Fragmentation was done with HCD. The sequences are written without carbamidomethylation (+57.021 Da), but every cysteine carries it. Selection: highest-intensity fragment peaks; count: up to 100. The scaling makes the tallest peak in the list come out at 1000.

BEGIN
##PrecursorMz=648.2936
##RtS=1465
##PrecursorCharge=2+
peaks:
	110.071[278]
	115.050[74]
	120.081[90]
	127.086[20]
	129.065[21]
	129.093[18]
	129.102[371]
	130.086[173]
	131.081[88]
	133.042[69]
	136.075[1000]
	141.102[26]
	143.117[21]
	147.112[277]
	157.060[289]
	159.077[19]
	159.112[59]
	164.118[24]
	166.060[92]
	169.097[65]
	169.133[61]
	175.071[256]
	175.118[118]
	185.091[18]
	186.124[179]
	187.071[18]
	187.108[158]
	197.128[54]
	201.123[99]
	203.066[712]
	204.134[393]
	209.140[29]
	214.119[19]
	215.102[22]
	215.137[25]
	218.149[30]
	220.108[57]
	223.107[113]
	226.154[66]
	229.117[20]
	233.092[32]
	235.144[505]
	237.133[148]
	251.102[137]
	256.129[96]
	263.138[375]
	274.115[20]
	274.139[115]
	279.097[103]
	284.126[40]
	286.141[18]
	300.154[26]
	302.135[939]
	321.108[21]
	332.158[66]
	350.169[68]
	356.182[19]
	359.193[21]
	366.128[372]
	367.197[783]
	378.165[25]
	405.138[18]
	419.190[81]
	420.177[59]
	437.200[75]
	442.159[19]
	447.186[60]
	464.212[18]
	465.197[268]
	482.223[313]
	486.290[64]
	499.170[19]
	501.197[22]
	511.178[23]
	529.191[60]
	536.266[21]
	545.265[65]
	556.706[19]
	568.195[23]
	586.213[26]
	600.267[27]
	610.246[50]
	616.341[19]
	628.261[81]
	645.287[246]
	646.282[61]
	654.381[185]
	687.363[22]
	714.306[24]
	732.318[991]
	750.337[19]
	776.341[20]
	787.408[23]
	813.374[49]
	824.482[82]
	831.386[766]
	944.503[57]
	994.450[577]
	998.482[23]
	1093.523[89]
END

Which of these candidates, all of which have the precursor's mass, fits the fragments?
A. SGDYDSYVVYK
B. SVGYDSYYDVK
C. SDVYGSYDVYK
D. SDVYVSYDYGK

D, i.e. SDVYVSYDYGK. Matches (b and y ions) = 1 for A, 2 for B, 7 for C and 12 for D.

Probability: 99%
Fragment assignments:
129.102,y1-H2O
130.086,y1-NH3
136.075,imm(Y)
147.112,y1
175.071,a2
186.124,y2-H2O
187.108,y2-NH3
203.066,b2
204.134,y2
215.102,DV internal
223.107,SY-CO internal
233.092,SY-H2O internal
235.144,VY-CO internal
251.102,SY internal
263.138,VY internal
274.139,a3
279.097,YD internal
284.126,b3-H2O
302.135,b3
350.169,y3-NH3
366.128,SYD internal
367.197,y3
378.165,DVY internal
437.200,a4
442.159,YDY internal
447.186,b4-H2O
464.212,y4-H2O
465.197,b4
482.223,y4
529.191,SYDY internal
628.261,y5-NH3
645.287,y5
714.306,y6-H2O
732.318,y6
813.374,y7-H2O
831.386,y7
994.450,y8
1093.523,y9